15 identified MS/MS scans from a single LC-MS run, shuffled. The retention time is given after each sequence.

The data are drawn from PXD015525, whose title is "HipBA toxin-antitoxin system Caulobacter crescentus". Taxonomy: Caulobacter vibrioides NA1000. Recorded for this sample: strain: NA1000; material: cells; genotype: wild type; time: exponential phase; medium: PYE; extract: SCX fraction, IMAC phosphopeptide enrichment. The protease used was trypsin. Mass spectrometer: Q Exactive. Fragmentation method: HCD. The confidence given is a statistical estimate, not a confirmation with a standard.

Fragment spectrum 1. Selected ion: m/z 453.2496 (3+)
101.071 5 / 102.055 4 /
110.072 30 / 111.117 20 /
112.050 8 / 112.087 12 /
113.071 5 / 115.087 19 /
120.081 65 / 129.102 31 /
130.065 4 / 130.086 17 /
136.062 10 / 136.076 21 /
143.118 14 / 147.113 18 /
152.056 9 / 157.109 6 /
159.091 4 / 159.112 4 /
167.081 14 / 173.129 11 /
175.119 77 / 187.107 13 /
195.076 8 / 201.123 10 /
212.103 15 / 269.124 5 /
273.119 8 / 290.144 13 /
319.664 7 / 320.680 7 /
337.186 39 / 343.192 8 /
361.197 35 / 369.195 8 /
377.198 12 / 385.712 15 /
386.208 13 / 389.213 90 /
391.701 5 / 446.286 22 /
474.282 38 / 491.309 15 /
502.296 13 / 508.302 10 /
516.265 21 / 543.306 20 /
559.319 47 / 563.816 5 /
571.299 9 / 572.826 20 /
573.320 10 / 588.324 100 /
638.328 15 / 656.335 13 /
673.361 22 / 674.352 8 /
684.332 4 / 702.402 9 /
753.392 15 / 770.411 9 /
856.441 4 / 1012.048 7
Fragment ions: 175.119 [y1 +R], 290.144 [y2 +D], 389.213 [y3 +V], 502.296 [y4 +I], 559.319 [y5 +G], 673.361 [y6 +N], 337.186 [y6++], 770.411 [y7 +P], 385.712 [y7++], 361.197 [b3 +RFG], 474.282 [b4 +L], 588.324 [b5 +N], 343.192 [b6++ +P], 856.441 [b8 +NG], 157.109 [y1-H2O], 273.119 [y2-NH3], 656.335 [y6-NH3], 753.392 [y7-NH3], 377.198 [y7-NH3++], 571.299 [b5-NH3], 391.701 [b7-NH3++], 446.286 [a4], 212.103 [int NP], 269.124 [int PNG], 112.087 [imm R-NH3], 120.081 [imm F]
Likeliest peptide: RFGLNPNGIVDR, secure
Elution time: 21.2 minutes

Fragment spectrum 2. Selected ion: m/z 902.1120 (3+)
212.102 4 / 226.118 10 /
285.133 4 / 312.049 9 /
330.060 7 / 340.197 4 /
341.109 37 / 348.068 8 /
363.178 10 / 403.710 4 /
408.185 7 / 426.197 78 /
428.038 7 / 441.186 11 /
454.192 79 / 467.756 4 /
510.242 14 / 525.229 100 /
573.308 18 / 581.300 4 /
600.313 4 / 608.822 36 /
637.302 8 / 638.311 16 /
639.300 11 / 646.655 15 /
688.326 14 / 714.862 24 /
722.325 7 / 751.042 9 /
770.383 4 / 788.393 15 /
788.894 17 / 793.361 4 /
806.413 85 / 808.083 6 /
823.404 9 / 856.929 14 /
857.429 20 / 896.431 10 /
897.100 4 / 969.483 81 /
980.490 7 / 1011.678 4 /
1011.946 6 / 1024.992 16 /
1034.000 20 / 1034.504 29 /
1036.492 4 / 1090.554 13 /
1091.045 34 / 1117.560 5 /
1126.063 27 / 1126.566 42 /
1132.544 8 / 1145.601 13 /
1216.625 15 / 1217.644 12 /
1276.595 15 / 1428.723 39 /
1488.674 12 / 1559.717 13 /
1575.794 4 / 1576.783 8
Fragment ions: 581.300 [y5], 806.413 [y7 +PQ], 403.710 [y7++], 467.756 [y8++ +K], 1145.601 [y10 +PN], 573.308 [y10++], 1216.625 [y11 +A], 608.822 [y11++], 1428.723 [y13 +PD], 714.862 [y13++], 1575.794 [y14 +F], 788.393 [y14++], 856.929 [y15++ +H], 969.483 [y17++ +PQ], 1034.000 [y18++ +E], 1090.554 [y19++ +L], 1126.063 [y20++ +A], 341.109 [b4], 454.192 [b5 +I], 525.229 [b6 +A], 638.311 [b7 +L], 1276.595 [b12], 1488.674 [b14 +PD], 1559.717 [b15 +A], 600.313 [y11-NH3++], 1024.992 [y18-H2O++], 1117.560 [y20-NH3++], 426.197 [a5], 896.431 [precursor-NH3+++], 212.102 [int PN], 226.118 [int PQ], 285.133 [int HF], 340.197 [int PNK], 363.178 [int PQH], 510.242 [int PQHF], 722.325 [int PQHFPD], 788.894 [y14++ isotope], 857.429 [y15++ isotope], 1034.504 [y18++ isotope], 1126.566 [y20++ isotope]
Likeliest peptide: [-17.0265]-QGDGIALEPQHFPDAPNKPQFASTR, secure
Elution time: 23.5 minutes

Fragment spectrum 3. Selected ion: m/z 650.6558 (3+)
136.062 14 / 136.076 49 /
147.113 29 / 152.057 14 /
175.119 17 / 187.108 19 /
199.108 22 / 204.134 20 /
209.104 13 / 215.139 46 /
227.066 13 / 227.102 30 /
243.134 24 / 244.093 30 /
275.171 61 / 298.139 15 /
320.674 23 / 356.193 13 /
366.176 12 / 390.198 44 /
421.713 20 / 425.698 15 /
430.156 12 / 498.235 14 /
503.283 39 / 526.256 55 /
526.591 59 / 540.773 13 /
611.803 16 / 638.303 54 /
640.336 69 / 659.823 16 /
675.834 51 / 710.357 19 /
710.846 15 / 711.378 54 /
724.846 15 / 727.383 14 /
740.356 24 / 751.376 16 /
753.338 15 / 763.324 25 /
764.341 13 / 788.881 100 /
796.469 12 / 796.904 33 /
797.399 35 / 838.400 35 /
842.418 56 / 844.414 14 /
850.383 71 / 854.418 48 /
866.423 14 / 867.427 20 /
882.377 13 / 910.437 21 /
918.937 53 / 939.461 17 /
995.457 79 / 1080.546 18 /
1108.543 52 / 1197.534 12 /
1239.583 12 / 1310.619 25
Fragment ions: 147.113 [y1 +K], 204.134 [y2 +G], 275.171 [y3 +A], 390.198 [y4 +D], 503.283 [y5 +I], 640.336 [y6 +H], 320.674 [y6++], 711.378 [y7 +A], 356.193 [y7++], 842.418 [y8 +M], 421.713 [y8++], 796.904 [y14++], 854.418 [y15++ +D], 918.937 [y16++ +E], 243.134 [b2 +IE], 995.457 [b8], 498.235 [b8++], 1108.543 [b9 +I], 1239.583 [b10 +M], 1310.619 [b11 +A], 838.400 [b14++ +HID], 187.108 [y2-NH3], 215.139 [a2], 1080.546 [a9], 209.104 [int AH], 244.093 [int DAG], 366.176 [int HID], 136.076 [imm Y], 797.399 [y14++ isotope]
Likeliest peptide: IEDYRNFGIMAHIDAGK, secure
Elution time: 24.2 minutes

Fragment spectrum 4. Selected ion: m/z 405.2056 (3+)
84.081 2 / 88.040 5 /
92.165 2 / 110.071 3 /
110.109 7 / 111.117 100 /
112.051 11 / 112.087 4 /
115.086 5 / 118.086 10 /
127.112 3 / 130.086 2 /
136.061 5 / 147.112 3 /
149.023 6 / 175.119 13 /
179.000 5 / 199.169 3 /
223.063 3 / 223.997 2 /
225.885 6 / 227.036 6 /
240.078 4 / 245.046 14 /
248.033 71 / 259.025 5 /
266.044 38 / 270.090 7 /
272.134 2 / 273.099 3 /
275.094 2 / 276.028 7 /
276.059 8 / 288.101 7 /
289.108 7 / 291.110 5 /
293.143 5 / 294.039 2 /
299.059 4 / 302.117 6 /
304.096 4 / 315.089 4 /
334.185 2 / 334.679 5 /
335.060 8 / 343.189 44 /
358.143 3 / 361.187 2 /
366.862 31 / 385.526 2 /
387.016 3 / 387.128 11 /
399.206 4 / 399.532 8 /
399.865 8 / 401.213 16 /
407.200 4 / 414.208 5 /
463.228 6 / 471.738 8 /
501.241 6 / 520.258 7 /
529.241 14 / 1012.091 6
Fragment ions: 175.119 [y1 +R], 401.213 [y3 +PE], 343.189 [y5++ +QR], 471.738 [y7++ +QE], 366.862 [y8+++ +R], 272.134 [b2 +DR], 529.241 [b4 +QE], 407.200 [b6++ +QR], 334.185 [y5-H2O++], 334.679 [y5-NH3++], 463.228 [y7-NH3++], 88.040 [a1], 501.241 [a4], 399.206 [precursor-H2O+++], 399.532 [precursor-NH3+++], 414.208 [int RQE], 112.087 [imm R-NH3], 399.865 [precursor-NH3+++ isotope]
Likeliest peptide: DRQEQRPER, probable
Elution time: 6.5 minutes

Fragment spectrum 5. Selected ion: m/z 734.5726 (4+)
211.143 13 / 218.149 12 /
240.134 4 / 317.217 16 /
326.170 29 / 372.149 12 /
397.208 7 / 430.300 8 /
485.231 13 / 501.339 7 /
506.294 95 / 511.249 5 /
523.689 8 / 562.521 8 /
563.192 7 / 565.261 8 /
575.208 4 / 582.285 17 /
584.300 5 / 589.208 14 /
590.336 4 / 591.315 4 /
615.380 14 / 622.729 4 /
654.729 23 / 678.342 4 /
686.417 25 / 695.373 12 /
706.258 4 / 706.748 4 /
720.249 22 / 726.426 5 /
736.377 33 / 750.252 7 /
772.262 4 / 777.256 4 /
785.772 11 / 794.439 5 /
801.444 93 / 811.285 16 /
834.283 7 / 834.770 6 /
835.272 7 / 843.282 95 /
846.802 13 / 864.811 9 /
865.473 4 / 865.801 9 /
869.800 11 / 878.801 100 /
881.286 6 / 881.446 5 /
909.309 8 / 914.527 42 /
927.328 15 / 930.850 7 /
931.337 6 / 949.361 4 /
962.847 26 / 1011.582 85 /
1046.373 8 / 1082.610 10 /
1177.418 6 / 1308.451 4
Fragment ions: 218.149 [y2 +AK], 317.217 [y3 +V], 430.300 [y4 +I], 501.339 [y5 +A], 615.380 [y6 +N], 686.417 [y7 +A], 801.444 [y8 +D], 914.527 [y9 +L], 1011.582 [y10 +P], 506.294 [y10++], 1082.610 [y11 +A], 590.336 [y12++ +P], 909.309 [b8], 1046.373 [b9 +H], 523.689 [b9++], 1177.418 [b10 +M], 589.208 [b10++], 1308.451 [b11 +M], 654.729 [b11++], 720.249 [b12++ +M], 785.772 [b13++ +M], 843.282 [b14++ +D], 562.521 [b14+++], 878.801 [b15++ +A], 927.328 [b16++ +P], 962.847 [b17++ +A], 834.283 [b14-H2O++], 869.800 [b15-H2O++], 211.143 [int PL], 240.134 [int APA], 326.170 [int PLD], 372.149 [int DANA], 397.208 [int APLD], 511.249 [int PLDAN], 582.285 [int PLDANA]
Likeliest peptide: ADM[+15.9949]DDHAHHMMMMDAPAPLDANAIVAK, secure
Elution time: 23.5 minutes

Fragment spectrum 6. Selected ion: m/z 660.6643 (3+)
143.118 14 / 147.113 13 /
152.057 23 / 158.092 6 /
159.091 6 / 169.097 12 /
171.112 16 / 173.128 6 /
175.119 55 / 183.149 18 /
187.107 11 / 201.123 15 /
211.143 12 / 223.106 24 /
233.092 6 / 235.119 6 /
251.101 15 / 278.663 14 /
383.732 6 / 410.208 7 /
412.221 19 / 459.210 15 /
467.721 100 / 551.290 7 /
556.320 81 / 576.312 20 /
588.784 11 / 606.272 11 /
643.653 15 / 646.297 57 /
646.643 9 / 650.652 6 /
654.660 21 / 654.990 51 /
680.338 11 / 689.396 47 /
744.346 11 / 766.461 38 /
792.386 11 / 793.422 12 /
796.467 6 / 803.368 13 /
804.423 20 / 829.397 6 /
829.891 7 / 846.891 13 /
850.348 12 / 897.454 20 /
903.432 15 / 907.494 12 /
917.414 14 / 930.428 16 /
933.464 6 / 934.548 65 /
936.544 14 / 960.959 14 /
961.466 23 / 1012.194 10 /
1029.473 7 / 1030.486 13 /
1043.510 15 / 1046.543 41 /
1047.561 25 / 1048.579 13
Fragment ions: 175.119 [y1 +R], 576.312 [y5], 689.396 [y6 +L], 804.423 [y7 +D], 933.464 [y8 +E], 1046.543 [y9 +L], 410.208 [b6++], 467.721 [b7++ +D], 588.784 [b9++ +LE], 646.297 [b10++ +D], 803.368 [b13++ +LSN], 846.891 [b14++ +S], 903.432 [b15++ +I], 158.092 [y1-NH3], 917.414 [b7-NH3], 459.210 [b7-NH3++], 1030.486 [b8-NH3], 654.660 [precursor-H2O+++], 654.990 [precursor-NH3+++], 173.128 [int LS-CO], 201.123 [int LS]
Likeliest peptide: RTFREEDLEDLSNSIR, secure
Probable co-eluting peptide: YSEGGSIHVLPAPIPNAVR (3+, m/z 659.69): 251.101 [b2], 556.320 [y5], 930.428 [b9], 934.548 [y9], 1043.510 [b10]
Elution time: 23.3 minutes

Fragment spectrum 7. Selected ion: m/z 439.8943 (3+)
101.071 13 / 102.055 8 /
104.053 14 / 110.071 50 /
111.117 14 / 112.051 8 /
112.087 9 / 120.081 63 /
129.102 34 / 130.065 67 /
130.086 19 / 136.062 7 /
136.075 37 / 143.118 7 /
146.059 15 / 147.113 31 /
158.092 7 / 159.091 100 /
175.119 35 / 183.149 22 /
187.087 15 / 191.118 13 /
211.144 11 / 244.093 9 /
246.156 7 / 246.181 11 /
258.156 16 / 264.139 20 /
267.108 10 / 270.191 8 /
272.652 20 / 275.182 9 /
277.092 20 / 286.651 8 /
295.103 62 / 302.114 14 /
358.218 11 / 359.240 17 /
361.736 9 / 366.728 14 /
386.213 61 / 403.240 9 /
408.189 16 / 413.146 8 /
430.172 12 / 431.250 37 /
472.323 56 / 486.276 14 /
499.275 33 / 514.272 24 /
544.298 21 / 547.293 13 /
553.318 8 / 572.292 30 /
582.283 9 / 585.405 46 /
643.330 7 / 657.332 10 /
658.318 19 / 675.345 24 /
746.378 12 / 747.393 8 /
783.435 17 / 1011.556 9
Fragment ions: 147.113 [y1 +K], 246.181 [y2 +V], 547.293 [y4 +DW], 675.345 [y5 +Q], 746.378 [y6 +A], 258.156 [b2 +RT], 386.213 [b3 +Q], 572.292 [b4 +W], 286.651 [b4++], 643.330 [b5 +A], 129.102 [y1-H2O], 130.086 [y1-NH3], 657.332 [y5-H2O], 658.318 [y5-NH3], 358.218 [a3], 544.298 [a4], 430.172 [int QDW], 101.071 [imm Q], 112.087 [imm R-NH3], 159.091 [imm W]
Likeliest peptide: RTQWAQDWVK, secure
Elution time: 21.3 minutes

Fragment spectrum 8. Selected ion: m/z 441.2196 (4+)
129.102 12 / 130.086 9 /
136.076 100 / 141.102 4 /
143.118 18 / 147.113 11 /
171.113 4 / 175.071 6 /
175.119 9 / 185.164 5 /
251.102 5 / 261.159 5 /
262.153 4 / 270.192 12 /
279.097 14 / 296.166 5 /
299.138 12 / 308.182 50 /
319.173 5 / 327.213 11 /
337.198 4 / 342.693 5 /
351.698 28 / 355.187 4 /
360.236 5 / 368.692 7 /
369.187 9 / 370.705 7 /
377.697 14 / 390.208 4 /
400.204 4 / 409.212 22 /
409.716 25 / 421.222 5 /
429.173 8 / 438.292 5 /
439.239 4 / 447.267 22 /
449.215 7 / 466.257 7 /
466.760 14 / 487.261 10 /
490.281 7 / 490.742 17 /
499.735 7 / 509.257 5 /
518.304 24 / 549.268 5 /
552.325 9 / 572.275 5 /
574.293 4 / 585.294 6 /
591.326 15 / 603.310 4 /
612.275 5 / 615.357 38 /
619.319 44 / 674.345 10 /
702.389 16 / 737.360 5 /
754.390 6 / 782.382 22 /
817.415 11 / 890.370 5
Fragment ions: 147.113 [y1 +K], 360.236 [y3 +GR], 447.267 [y4 +S], 518.304 [y5 +A], 615.357 [y6 +P], 308.182 [y6++], 702.389 [y7 +S], 351.698 [y7++], 817.415 [y8 +D], 409.212 [y8++], 490.742 [y9++ +Y], 572.275 [y10++ +Y], 171.113 [b2 +GI], 327.213 [b3 +R], 490.281 [b4 +Y], 619.319 [b5 +E], 782.382 [b6 +Y], 129.102 [y1-H2O], 130.086 [y1-NH3], 342.693 [y7-H2O++], 400.204 [y8-H2O++], 143.118 [a2], 591.326 [a5], 754.390 [a6], 251.102 [int YD-CO], 270.192 [int IR], 279.097 [int YD], 449.215 [int RYE], 612.275 [int RYEY], 136.076 [imm Y]
Likeliest peptide: GIRYEYYDSPASGRK, secure
Elution time: 16.5 minutes

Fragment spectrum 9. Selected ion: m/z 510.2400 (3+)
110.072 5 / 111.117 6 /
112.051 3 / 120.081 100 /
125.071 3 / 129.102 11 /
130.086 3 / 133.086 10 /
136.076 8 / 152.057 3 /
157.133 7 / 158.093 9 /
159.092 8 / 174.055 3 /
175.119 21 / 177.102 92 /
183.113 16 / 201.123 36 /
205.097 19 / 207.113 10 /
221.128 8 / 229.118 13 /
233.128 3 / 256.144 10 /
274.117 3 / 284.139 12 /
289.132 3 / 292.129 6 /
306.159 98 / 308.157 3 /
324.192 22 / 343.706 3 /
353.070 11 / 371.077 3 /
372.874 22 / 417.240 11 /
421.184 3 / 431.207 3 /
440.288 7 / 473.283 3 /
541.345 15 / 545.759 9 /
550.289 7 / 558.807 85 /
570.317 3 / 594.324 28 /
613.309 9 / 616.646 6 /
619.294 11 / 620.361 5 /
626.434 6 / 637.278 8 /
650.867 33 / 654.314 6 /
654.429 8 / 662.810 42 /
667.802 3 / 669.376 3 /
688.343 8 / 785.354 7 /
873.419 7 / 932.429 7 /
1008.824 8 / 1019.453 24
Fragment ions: 175.119 [y1 +R], 306.159 [y2 +M], 421.184 [y3 +D], 688.343 [y6 +GPL], 545.759 [y9++ +MRD], 619.294 [y10++ +F], 662.810 [y11++ +S], 205.097 [b2 +GF], 292.129 [b3 +S], 158.093 [y1-NH3], 289.132 [y2-NH3], 613.309 [y5-H2O], 785.354 [y7-H2O], 274.117 [b3-H2O], 177.102 [a2], 201.123 [int LD-CO], 229.118 [int LD], 120.081 [imm F]
Likeliest peptide: GFSFMRDGPLDMR, secure
Elution time: 27.1 minutes

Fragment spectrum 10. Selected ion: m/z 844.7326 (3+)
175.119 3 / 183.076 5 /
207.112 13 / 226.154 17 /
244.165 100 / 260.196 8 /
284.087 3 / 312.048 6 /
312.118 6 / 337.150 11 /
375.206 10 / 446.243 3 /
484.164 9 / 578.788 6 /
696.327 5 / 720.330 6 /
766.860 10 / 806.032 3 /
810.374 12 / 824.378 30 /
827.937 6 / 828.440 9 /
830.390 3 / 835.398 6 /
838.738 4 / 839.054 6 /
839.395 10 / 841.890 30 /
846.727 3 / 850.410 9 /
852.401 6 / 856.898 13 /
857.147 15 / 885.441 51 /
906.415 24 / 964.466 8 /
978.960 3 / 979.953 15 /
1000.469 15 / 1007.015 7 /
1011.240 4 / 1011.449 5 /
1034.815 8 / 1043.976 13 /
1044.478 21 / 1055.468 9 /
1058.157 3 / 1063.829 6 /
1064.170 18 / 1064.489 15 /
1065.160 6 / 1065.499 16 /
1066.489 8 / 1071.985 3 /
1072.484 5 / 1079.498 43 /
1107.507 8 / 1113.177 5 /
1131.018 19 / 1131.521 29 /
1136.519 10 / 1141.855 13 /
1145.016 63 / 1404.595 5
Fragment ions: 244.165 [y2 +PK], 375.206 [y3 +M], 446.243 [y4 +A], 850.410 [y7 +EFQ], 1066.489 [y9 +TD], 766.860 [y12++ +RYF], 824.378 [y13++ +D], 885.441 [b8], 1000.469 [b9 +D], 578.788 [b10++ +R], 841.890 [b14++], 906.415 [b15++ +E], 979.953 [b16++ +F], 1043.976 [b17++ +Q], 1079.498 [b18++ +A], 1145.016 [b19++ +M], 226.154 [y2-H2O], 838.738 [precursor-H2O+++], 839.054 [precursor-NH3+++], 839.395 [precursor-NH3+++ isotope], 1044.478 [b17++ isotope]
Likeliest peptide: VPTRTNTDDRYFTDEFQAMPK, secure
Elution time: 23.2 minutes

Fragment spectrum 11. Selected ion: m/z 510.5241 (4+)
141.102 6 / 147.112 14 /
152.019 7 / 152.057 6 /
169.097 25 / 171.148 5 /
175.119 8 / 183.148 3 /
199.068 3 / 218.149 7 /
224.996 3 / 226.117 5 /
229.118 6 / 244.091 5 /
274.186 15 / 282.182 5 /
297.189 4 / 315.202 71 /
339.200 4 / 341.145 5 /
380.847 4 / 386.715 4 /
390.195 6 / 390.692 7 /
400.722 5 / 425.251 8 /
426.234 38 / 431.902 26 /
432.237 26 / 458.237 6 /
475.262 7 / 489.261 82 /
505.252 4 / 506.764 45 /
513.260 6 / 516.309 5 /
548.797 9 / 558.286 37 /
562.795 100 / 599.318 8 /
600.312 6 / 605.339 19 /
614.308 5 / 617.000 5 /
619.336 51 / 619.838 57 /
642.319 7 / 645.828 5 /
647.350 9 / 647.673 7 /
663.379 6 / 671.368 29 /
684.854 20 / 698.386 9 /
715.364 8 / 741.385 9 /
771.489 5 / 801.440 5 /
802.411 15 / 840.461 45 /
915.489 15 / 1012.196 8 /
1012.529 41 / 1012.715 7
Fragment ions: 147.112 [y1 +K], 218.149 [y2 +A], 315.202 [y3 +P], 558.286 [y5 +DQ], 671.368 [y6 +I], 802.411 [y7 +M], 915.489 [y8 +I], 600.312 [y10++ +HF], 614.308 [y16+++], 698.386 [b6], 840.461 [b8 +AA], 489.261 [b9++ +H], 562.795 [b10++ +F], 619.336 [b11++ +I], 684.854 [b12++ +M], 297.189 [y3-H2O], 425.251 [y4-H2O], 426.234 [y4-NH3], 171.148 [a2], 141.102 [int PA-CO], 169.097 [int PA], 226.117 [int QP], 229.118 [int ID], 244.091 [int DQ], 341.145 [int DQP], 619.838 [b11++ isotope]
Likeliest peptide: VVRIDDAAHFIMIDQPAK, secure
Elution time: 25.3 minutes

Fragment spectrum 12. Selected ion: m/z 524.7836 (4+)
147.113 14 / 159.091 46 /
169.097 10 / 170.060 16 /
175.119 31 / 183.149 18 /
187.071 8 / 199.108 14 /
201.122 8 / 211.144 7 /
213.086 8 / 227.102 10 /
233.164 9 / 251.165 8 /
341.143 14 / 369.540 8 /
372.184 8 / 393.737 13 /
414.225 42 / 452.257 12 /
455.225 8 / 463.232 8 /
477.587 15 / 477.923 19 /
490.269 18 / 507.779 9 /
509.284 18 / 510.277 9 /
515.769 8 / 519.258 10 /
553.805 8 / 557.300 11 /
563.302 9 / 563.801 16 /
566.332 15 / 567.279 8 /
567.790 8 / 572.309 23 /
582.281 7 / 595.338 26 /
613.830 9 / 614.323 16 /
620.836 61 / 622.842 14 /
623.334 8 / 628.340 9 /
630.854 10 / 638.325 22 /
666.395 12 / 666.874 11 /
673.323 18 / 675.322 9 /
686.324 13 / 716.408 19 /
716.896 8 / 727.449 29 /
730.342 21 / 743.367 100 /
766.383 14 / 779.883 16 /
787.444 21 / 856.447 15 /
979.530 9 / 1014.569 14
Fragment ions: 147.113 [y1 +K], 716.408 [y6], 787.444 [y7 +A], 1014.569 [y9 +NL], 572.309 [y10++ +E], 620.836 [y11++ +P], 414.225 [y11+++], 490.269 [y13+++ +DL], 187.071 [b2 +GE], 557.300 [b5 +RLT], 628.340 [b6 +A], 743.367 [b7 +D], 372.184 [b7++], 856.447 [b8 +L], 563.302 [y10-H2O++], 563.801 [y10-NH3++], 341.143 [int PEN]
Likeliest peptide: GERLTADLPENLAGQRLDK, secure
Elution time: 21.5 minutes

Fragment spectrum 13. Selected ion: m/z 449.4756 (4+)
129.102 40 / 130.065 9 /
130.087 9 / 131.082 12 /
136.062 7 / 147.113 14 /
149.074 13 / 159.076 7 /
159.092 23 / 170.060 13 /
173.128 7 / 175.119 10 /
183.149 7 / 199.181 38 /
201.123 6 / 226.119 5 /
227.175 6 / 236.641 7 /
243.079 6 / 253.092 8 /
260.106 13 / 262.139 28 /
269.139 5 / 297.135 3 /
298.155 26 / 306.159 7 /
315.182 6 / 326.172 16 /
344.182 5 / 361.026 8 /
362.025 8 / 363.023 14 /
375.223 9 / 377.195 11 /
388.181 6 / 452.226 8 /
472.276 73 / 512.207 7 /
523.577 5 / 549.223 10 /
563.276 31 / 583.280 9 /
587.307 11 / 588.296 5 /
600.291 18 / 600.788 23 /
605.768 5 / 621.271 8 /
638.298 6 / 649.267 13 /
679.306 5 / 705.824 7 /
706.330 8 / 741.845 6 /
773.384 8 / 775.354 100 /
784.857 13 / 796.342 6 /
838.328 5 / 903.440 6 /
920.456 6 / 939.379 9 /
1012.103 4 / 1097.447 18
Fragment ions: 147.113 [y1 +K], 262.139 [y2 +D], 375.223 [y3 +L], 472.276 [y4 +P], 236.641 [y4++], 587.307 [y5 +D], 773.384 [y6 +W], 920.456 [y7 +F], 705.824 [y11++], 784.857 [y13++ +SA], 523.577 [y13+++], 227.175 [b2 +II], 129.102 [y1-H2O], 130.087 [y1-NH3], 199.181 [a2], 326.172 [int DPL], 159.092 [imm W], 706.330 [y11++ isotope]
Likeliest peptide: IISATHDHFWDPLDK, secure
Elution time: 24.5 minutes

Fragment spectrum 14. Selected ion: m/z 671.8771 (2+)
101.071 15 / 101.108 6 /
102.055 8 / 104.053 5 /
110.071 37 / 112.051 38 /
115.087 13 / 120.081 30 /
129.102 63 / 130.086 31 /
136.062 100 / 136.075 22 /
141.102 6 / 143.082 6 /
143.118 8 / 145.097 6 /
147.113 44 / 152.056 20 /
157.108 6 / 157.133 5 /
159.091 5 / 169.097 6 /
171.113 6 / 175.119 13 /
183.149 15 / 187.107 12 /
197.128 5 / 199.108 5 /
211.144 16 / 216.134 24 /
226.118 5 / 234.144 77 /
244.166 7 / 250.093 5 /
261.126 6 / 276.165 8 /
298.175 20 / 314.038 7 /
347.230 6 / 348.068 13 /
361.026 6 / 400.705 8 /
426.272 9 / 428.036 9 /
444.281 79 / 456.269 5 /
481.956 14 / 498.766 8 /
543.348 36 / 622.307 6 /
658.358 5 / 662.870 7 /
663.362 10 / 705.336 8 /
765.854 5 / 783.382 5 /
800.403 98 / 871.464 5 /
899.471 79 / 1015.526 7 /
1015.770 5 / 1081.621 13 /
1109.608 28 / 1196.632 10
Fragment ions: 147.113 [y1 +K], 234.144 [y2 +S], 347.230 [y3 +L], 444.281 [y4 +P], 543.348 [y5 +V], 456.269 [b3 +RLW], 800.403 [b6 +TQD], 400.705 [b6++], 899.471 [b7 +V], 498.766 [b8++ +P], 1109.608 [b9 +L], 1196.632 [b10 +S], 129.102 [y1-H2O], 130.086 [y1-NH3], 216.134 [y2-H2O], 426.272 [y4-H2O], 783.382 [b6-NH3], 662.870 [precursor-H2O++], 663.362 [precursor-NH3++], 183.149 [int PL-CO], 197.128 [int VP], 211.144 [int PL], 298.175 [int PLS], 101.071 [imm Q], 101.108 [imm K], 159.091 [imm W]
Likeliest peptide: RLWTQDVPLSK, secure
Elution time: 21.4 minutes

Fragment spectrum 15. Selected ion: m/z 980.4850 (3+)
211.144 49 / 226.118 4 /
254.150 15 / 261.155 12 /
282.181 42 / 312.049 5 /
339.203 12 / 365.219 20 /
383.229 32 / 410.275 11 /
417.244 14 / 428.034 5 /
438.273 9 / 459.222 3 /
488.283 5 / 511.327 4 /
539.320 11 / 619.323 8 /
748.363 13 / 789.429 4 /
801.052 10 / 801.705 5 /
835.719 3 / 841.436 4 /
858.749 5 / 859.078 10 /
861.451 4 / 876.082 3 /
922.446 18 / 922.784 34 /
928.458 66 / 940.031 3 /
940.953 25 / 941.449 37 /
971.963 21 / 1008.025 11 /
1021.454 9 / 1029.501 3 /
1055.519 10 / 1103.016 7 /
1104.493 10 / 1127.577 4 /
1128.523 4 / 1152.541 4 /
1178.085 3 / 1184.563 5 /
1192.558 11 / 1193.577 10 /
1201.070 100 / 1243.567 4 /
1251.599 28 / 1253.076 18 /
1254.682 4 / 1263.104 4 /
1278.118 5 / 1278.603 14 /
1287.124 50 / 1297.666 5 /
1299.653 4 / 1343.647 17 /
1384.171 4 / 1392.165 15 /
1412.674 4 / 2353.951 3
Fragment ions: 261.155 [y2 +NK], 417.244 [y4 +GV], 488.283 [y5 +A], 619.323 [y6 +M], 748.363 [y7 +E], 861.451 [y8 +L], 1055.519 [y10 +GH], 1184.563 [y11 +E], 1297.666 [y12 +I], 1412.674 [y13 +D], 971.963 [y18++], 1103.016 [y20++ +FD], 1152.541 [y21++ +V], 1201.070 [y22++ +P], 1251.599 [y23++ +T], 1287.124 [y24++ +A], 1343.647 [y25++ +I], 1392.165 [y26++ +P], 928.458 [y26+++], 254.150 [b3 +GVP], 438.273 [b5 +IA], 539.320 [b6 +T], 1192.558 [y22-NH3++], 1278.118 [y24-H2O++], 1278.603 [y24-NH3++], 1253.076 [b24-H2O++], 410.275 [a5], 511.327 [a6], 211.144 [int PI], 282.181 [int PIA], 383.229 [int PIAT], 459.222 [int PVFD]
Likeliest peptide: GVPIATPVFDGARMDDIEGHLEMAGVNK, secure
Elution time: 28.1 minutes